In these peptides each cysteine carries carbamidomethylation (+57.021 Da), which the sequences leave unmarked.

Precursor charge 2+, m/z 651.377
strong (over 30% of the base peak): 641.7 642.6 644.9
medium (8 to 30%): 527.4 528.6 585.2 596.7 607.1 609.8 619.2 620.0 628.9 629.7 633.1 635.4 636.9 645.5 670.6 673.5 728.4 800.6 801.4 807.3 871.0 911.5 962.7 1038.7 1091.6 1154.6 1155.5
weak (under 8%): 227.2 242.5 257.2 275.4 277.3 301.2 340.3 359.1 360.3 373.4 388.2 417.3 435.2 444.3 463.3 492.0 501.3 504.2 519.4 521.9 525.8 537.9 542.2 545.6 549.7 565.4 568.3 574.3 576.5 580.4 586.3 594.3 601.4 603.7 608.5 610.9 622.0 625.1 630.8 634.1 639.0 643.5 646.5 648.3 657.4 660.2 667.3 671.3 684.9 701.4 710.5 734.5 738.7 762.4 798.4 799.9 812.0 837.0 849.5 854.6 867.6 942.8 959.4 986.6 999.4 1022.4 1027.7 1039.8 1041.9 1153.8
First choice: PLEYAVQLIQK [99%]
Molecular formula: C61H100N14O17
Share of listed intensity explained: 24%
Backbone bonds with an ion: 8 of 10
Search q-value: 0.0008
Precursor neutral mass: 1300.739 Da
Fragment matches: b_3 = 340.3 | y_3 = 388.2 | y_4 = 501.3 | b_5 = 574.3 | precursor-H2O²⁺ = 642.6 | b_6 = 673.5 | y_6 = 728.4 | b_7 = 801.4 | y_8 = 962.7 | b_9 = 1027.7 | y_9 = 1091.6 | b_10 = 1155.5

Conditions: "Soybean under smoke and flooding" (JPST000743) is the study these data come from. Sample details: organism: Glycine max. enzyme=trypsin. Note that the instrument was LTQ Orbitrap. Expect fragment mass errors of up to 0.5 m/z.